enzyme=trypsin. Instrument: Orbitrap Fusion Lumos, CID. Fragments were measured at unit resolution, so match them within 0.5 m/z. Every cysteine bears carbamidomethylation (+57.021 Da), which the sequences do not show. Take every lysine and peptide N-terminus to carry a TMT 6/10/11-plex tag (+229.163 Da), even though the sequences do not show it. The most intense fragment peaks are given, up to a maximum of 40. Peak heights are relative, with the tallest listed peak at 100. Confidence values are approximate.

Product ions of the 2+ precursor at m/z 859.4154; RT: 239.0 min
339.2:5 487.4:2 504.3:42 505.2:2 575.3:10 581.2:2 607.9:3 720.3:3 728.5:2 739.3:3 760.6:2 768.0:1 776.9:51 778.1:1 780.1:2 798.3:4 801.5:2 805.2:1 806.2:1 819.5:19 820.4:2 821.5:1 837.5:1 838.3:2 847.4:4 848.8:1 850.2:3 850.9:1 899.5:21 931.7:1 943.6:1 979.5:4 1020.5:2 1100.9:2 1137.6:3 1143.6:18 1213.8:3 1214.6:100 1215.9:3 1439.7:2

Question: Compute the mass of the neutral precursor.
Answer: 1716.816 Da, obtained as 2 × (m/z − 1.00728).

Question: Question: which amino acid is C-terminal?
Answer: The residue is phenylalanine (F).

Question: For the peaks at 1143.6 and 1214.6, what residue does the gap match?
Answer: The distance between the peaks is 71.0, which fits the residue mass of alanine (A), 71.0.

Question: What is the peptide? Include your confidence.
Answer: YGMSACPFAPQLF (confidence 99%)

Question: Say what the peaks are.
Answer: y4 (504.3) | y5 (575.3) | y7 (819.5) | y8 (979.5) | y10 (1137.6) | b5 (739.3) | b6 (899.5) | b8 (1143.6) | b9 (1214.6) | b11 (1439.7) | y4 isotope (505.2) | y7 isotope (820.4)